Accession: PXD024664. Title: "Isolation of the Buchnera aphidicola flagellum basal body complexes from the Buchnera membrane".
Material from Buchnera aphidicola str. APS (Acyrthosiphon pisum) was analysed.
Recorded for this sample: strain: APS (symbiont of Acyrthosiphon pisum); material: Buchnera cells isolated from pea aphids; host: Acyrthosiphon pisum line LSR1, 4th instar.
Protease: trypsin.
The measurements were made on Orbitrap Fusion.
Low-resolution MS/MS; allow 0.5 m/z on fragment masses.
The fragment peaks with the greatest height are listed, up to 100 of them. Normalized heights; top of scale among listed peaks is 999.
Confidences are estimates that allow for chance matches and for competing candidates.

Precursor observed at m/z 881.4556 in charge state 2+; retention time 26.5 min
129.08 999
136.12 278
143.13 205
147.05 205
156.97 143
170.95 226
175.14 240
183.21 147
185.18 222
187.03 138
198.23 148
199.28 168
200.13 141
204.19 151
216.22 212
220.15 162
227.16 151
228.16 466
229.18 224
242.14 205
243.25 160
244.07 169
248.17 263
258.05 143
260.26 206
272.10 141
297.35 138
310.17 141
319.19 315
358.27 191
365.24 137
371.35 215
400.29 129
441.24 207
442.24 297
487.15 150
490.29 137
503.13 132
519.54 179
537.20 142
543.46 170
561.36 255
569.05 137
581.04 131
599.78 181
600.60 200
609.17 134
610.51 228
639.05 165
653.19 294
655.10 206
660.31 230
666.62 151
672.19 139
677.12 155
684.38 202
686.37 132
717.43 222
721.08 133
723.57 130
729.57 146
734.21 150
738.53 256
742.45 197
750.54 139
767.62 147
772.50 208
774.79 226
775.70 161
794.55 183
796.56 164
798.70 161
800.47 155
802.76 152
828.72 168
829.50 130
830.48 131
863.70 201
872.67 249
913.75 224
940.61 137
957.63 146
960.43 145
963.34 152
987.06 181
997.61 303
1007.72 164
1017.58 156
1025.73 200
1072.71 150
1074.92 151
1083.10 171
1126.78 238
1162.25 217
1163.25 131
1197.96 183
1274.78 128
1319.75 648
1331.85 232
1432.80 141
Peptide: GLGSKPFDNEGVATEIK - high
Modifications: none; Elemental formula: C77H124N20O27; Cleavages seen: 10 of 16; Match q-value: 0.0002; Protein match: Metalloprotease PmbA homolog (pmbA, P57191); Location: 296-312; Stretches of unproven order: G1-L2, S4-K5, P6-D8, N9-E10, T14-E15
Peaks accounted for:
  129.08 y1-H2O
  1319.75 y12
  228.16 b3
  561.36 y5
  872.67 precursor-H2O++
  660.31 y6
  170.95 b2
  717.43 y7
  260.26 y2
  242.14 y2-H2O
  147.05 y1
  143.13 a2
  796.56 y15++
  960.43 y9
  490.29 y4